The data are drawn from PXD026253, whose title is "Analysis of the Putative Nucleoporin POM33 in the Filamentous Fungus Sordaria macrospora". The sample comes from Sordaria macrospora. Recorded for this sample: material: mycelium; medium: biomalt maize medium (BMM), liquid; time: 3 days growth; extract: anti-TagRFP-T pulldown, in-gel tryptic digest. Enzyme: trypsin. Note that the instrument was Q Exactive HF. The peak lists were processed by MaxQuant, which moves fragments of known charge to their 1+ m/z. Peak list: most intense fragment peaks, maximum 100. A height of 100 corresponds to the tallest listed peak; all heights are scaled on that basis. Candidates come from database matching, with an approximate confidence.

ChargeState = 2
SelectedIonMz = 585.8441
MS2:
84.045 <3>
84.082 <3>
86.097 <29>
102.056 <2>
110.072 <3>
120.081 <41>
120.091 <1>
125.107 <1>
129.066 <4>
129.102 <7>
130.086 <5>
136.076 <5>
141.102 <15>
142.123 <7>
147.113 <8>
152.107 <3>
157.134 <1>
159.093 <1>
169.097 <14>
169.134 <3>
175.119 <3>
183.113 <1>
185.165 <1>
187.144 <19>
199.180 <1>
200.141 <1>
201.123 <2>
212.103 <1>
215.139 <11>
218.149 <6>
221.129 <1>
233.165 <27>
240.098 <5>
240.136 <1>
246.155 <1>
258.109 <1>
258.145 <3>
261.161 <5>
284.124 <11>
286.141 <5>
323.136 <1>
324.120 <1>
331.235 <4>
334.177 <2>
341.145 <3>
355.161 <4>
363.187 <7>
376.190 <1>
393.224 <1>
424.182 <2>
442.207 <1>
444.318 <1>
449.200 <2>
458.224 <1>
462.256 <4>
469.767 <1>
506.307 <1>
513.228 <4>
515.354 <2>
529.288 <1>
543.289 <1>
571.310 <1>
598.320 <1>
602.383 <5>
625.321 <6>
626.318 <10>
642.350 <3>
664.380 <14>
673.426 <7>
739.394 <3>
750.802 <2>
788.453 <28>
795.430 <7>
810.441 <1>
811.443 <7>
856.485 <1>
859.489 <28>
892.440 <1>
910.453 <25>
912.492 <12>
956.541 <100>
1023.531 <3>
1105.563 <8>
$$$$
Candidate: LTPADASALLAK - 0.90
Monoisotopic mass: 1169.6656 Da; Intensity explained: 54%; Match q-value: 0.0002; From protein: Succinate dehydrogenase cytochrome b560 subunit (SMACR_05149, A0A8S8ZQX7); Residues: 40-51; Taxon: Sordaria macrospora; Precursor neutral mass: 1169.674 Da; Order taken from the database: L1-T2
Identified fragments:
m/z 84.082: imm K-NH3
m/z 86.097: imm L/I
m/z 129.102: y1-H2O
m/z 130.086: y1-NH3
m/z 141.102: internal-PA-CO
m/z 147.113: y1
m/z 169.097: internal-PA
m/z 187.144: a2
m/z 200.141: y2-H2O
m/z 201.123: y2-NH3
m/z 215.139: b2
m/z 218.149: y2
m/z 258.109: internal-ADA
m/z 284.124: internal-PAD
m/z 331.235: y3
m/z 355.161: internal-PADA
m/z 444.318: y4
m/z 469.767: y10-H2O^2
m/z 513.228: internal-PADASA
m/z 515.354: y5
m/z 602.383: y6
m/z 673.426: y7
m/z 788.453: y8
m/z 859.489: y9
m/z 956.541: y10